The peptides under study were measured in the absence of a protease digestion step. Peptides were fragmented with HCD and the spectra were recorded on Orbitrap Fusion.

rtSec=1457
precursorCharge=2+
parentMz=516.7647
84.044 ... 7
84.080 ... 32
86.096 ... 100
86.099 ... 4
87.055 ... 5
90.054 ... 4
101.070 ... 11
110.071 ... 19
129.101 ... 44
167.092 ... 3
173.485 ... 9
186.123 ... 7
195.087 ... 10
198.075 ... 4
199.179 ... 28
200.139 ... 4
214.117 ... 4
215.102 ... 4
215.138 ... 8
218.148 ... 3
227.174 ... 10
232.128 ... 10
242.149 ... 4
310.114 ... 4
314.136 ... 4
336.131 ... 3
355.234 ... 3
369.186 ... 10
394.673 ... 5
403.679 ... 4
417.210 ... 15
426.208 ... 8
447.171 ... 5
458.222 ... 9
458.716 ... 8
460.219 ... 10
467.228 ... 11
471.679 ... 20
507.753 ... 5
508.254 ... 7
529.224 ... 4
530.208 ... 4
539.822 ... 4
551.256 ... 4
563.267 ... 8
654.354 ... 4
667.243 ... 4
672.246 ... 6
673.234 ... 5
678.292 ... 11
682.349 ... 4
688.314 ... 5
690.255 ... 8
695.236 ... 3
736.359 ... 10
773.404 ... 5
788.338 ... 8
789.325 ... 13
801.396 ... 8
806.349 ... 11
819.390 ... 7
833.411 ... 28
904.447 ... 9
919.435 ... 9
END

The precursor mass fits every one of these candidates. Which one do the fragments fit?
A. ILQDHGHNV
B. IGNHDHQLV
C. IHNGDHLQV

Choice A (ILQDHGHNV).

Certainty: 0.99
Assigned peaks: Imm-Q-17 84.04, Imm-L/I 86.10, Imm-N 87.06, Imm-Q 101.07, Imm-H 110.07, HG-28 internal 167.09, HG internal 195.09, a2 199.18, y2-18 214.12, y2-17 215.10, b2 227.17, y2 232.13, LQ internal 242.15, DHG internal 310.11, b3 355.23, y3 369.19, y7-18(2+) 394.67, y7(2+) 403.68, y4 426.21, DHGH internal 447.17, b8(2+) 458.22, y8(2+) 460.22, prec-18(2+) 507.75, prec-17(2+) 508.25, y5 563.27, y6 678.29, a7 773.40, y7-18 788.34, y7-17 789.33, b7 801.40, y7 806.35, y8 919.44